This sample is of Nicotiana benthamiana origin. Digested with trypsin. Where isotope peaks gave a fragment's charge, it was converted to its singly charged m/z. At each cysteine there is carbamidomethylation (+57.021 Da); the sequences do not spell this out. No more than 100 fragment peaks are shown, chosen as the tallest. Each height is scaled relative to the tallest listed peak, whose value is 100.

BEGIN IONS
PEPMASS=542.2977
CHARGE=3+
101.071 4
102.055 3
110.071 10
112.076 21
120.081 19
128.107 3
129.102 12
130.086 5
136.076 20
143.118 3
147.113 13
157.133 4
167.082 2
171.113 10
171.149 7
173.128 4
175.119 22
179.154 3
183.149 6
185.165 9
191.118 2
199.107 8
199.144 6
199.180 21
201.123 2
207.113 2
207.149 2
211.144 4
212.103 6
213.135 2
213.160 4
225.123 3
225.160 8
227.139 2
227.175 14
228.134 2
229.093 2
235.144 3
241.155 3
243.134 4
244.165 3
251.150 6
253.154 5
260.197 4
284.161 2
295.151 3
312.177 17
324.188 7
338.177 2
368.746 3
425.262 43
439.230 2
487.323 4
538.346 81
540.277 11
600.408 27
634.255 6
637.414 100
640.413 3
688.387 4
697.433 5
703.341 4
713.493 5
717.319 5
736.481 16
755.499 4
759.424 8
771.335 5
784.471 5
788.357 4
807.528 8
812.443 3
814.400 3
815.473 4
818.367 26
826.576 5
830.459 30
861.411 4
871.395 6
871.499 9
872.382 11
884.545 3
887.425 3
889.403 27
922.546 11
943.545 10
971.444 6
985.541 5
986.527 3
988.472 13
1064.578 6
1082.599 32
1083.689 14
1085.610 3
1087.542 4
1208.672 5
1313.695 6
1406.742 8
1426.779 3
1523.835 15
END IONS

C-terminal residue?
The residue is arginine (R).

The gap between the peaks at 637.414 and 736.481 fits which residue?
Spacing 99.067 -> valine (V), residue mass 99.068.

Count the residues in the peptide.
14 residues in total.

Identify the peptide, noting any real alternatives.
TPLNNYDAVVLLHR
Certainty: very high, 99%

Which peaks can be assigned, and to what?
175.119 is y1, 312.177 is y2, 425.262 is y3, 213.135 is y3^2, 538.346 is y4, 637.414 is y5, 736.481 is y6, 368.746 is y6^2, 922.546 is y8, 1085.610 is y9, 1426.779 is y12, 1523.835 is y13, 199.107 is b2, 540.277 is b5, 703.341 is b6, 818.367 is b7, 889.403 is b8, 988.472 is b9, 1087.542 is b10, 295.151 is y2-17, 871.395 is b8-18, 872.382 is b8-17, 971.444 is b9-17, 171.113 is a2, 861.411 is a8, 171.149 is int. VV-28, 183.149 is int. PL-28, 185.165 is int. VL-28, 199.144 is int. VV, 199.180 is int. LL-28, 211.144 is int. PL, 213.160 is int. VL, 227.175 is int. LL, 228.134 is int. LN, 229.093 is int. NN, 251.150 is int. LH, 439.230 is int. PLNN, 717.319 is int. PLNNYD, 110.071 is immonium H, 136.076 is immonium Y

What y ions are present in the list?
y1, y2, y3, y4, y5, y6, y8, y9, y12 and y13.

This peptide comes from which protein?
Nucleolar protein 6 isoform X1 (LOC104226778, A0A1U7WR34, Nicotiana sylvestris), residues 903 to 916 (other genes whose proteins hold it: 2).

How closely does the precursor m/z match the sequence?
Using the theoretical m/z of 542.2984, one obtains an error of -1.2 ppm.

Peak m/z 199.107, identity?
m/z 199.107: b2, the first 2 residues (TP), charge 1+.